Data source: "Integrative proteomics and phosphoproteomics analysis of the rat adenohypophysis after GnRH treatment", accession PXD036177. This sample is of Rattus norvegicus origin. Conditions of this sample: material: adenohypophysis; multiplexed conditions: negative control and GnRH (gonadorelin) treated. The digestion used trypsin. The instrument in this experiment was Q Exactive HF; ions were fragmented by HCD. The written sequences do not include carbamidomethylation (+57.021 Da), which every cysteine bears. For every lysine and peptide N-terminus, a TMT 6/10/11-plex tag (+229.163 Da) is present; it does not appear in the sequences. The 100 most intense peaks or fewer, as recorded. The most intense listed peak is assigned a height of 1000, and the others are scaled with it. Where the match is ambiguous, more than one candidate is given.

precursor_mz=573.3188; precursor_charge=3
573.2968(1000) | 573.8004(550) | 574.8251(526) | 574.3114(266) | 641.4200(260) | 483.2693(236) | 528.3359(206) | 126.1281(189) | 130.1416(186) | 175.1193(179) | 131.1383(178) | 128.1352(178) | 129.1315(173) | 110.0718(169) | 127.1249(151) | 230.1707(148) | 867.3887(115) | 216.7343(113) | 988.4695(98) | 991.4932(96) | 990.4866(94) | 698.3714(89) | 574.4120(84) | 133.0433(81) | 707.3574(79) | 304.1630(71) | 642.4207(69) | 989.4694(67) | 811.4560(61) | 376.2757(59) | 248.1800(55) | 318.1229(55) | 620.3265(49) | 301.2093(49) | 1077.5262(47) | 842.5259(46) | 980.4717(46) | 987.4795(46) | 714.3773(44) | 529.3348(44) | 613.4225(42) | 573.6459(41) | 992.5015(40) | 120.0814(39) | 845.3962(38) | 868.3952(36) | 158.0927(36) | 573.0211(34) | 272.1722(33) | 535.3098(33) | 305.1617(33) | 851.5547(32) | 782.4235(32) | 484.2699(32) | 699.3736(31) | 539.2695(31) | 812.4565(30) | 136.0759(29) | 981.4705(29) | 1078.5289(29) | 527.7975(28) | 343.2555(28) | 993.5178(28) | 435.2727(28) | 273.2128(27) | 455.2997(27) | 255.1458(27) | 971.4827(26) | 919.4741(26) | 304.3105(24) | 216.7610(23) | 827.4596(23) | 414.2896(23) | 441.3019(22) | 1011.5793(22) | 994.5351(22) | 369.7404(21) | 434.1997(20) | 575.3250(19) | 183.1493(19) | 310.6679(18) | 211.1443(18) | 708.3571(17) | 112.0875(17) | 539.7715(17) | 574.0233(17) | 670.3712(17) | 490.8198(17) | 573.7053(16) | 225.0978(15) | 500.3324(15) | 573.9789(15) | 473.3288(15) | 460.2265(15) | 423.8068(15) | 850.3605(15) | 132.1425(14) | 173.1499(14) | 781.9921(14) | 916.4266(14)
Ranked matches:
#1 IANLPLCSHPNPR [99%]
Chemical formula: C72[13C]4H125N22[15N]O20S; Calculated mass: 1716.9296 Da; Intensity explained: 43%; Bond coverage: 11 of 12; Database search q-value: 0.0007; Residues whose order the peaks leave open: P10-N11
Interpreted peaks: [(175.1193, "y1"), (272.1722, "y2"), (483.2693, "y4"), (620.3265, "y5"), (310.6679, "y5++"), (707.3574, "y6"), (867.3887, "y7"), (434.1997, "y7++"), (980.4717, "y8"), (1077.5262, "y9"), (539.2695, "y9++"), (343.2555, "b1"), (414.2896, "b2"), (528.3359, "b3"), (641.4200, "b4"), (851.5547, "b6"), (1011.5793, "b7"), (158.0927, "y1-NH3"), (255.1458, "y2-NH3"), (850.3605, "y7-NH3"), (613.4225, "a4"), (183.1493, "LP-CO internal"), (211.1443, "LP internal"), (225.0978, "SH internal"), (110.0718, "immonium H"), (112.0875, "immonium R-NH3"), (133.0433, "immonium C(cam)"), (230.1707, "tag ion"), (126.1281, "reporter"), (127.1249, "reporter"), (128.1352, "reporter"), (129.1315, "reporter"), (130.1416, "reporter"), (131.1383, "reporter"), (132.1425, "reporter isotope"), (484.2699, "y4 isotope"), (529.3348, "b3 isotope"), (539.7715, "y9++ isotope"), (642.4207, "b4 isotope"), (708.3571, "y6 isotope"), (868.3952, "y7 isotope"), (981.4705, "y8 isotope"), (1078.5289, "y9 isotope")]